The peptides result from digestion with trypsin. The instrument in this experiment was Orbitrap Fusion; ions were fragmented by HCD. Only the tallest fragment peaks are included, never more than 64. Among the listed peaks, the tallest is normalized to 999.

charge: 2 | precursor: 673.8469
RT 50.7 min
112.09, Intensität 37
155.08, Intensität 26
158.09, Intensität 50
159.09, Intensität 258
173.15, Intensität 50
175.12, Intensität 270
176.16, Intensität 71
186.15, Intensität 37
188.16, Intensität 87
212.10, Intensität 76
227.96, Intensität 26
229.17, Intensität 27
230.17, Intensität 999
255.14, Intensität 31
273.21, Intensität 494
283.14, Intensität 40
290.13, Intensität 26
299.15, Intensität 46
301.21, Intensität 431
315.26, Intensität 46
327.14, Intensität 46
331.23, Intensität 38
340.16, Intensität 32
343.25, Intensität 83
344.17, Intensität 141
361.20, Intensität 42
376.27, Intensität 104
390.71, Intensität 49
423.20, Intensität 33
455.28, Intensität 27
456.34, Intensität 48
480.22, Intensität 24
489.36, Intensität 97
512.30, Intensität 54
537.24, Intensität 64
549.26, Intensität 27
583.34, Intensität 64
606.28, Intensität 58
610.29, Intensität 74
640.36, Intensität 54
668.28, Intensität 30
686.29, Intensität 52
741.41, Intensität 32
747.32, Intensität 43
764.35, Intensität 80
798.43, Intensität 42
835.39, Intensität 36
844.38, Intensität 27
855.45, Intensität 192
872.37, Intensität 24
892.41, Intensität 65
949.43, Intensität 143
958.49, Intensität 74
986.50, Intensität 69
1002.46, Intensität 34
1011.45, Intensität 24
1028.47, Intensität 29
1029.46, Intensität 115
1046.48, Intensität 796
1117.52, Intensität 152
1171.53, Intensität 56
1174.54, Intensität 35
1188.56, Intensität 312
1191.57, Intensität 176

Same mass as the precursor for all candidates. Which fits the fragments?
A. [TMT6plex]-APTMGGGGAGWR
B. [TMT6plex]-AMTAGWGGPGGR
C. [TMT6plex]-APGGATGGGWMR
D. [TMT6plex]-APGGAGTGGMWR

D: [TMT6plex]-APGGAGTGGMWR. b and y ions matched: 6 for A, 3 for B, 15 for C and 17 for D.

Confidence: 0.99
Assignments: 112.09 (imm(R-NH3)); 155.08 (internal PG); 158.09 (y1-NH3); 159.09 (imm(W)); 175.12 (y1); 212.10 (internal PGG); 230.17 (tag ion); 273.21 (a1); 283.14 (internal PGGA); 301.21 (b1); 340.16 (internal PGGAG); 344.17 (y2-NH3); 361.20 (y2); 455.28 (b3); 512.30 (b4); 549.26 (y4); 583.34 (b5); 606.28 (y5); 640.36 (b6); 741.41 (b7); 747.32 (y7-NH3); 764.35 (y7); 798.43 (b8); 835.39 (y8); 855.45 (b9); 892.41 (y9); 949.43 (y10); 1028.47 (y11-H2O); 1029.46 (y11-NH3); 1046.48 (y11)